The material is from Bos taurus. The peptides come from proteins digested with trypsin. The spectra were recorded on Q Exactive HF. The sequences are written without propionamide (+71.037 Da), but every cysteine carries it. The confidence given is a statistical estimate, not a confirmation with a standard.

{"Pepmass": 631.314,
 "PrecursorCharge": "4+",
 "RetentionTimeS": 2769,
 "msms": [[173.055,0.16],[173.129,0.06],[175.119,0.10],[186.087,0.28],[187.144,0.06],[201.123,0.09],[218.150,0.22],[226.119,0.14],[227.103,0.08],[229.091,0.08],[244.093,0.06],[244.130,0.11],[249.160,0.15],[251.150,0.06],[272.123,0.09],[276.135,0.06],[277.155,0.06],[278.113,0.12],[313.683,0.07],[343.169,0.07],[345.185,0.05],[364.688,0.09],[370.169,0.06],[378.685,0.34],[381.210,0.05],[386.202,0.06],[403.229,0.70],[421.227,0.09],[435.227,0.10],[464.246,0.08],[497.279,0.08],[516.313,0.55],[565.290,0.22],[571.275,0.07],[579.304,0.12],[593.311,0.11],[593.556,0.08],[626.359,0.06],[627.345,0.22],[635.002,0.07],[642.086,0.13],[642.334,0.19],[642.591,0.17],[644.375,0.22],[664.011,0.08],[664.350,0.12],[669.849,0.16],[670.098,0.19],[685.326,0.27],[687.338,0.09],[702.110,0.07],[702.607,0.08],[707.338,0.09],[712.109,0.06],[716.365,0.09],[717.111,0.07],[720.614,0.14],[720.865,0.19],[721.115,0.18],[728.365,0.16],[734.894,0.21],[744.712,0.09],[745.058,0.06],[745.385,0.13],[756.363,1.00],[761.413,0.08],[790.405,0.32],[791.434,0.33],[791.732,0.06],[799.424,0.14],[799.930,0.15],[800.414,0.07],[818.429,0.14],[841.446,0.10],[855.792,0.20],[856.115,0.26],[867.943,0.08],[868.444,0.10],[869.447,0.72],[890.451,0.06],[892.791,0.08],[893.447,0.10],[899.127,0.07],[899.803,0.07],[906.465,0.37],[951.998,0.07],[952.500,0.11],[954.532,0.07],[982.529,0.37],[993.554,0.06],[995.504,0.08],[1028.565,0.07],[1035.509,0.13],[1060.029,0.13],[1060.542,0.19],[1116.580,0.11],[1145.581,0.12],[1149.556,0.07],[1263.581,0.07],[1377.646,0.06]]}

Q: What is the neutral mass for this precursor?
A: 2521.227 Da. Working: subtract the proton mass 1.00728 from the m/z, then multiply by 4.

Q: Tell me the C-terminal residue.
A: It is lysine (K).

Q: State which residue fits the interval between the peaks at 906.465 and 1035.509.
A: The spacing comes out at 129.044. That corresponds to glutamate (E), residue mass 129.043.

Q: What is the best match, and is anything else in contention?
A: TSRPENAIIYNNNEDFQIGQAK - very strong

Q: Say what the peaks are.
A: 218.150 y2 | 403.229 y4 | 516.313 y5 | 644.375 y6 | 791.434 y7 | 906.465 y8 | 1035.509 y9 | 1149.556 y10 | 1263.581 y11 | 1377.646 y12 | 345.185 b3 | 571.275 b5 | 685.326 b6 | 343.169 b6 2+ | 756.363 b7 | 378.685 b7 2+ | 869.447 b8 | 435.227 b8 2+ | 982.529 b9 | 1145.581 b10 | 687.338 b12 2+ | 201.123 y2-NH3 | 386.202 y4-NH3 | 627.345 y6-NH3 | 370.169 b7-NH3 2+ | 728.365 a7 | 841.446 a8 | 954.532 a9 | 186.087 int. NA | 227.103 int. PE | 229.091 int. NN | 244.093 int. EN | 249.160 int. IY-CO | 276.135 int. FQ | 277.155 int. IY | 278.113 int. YN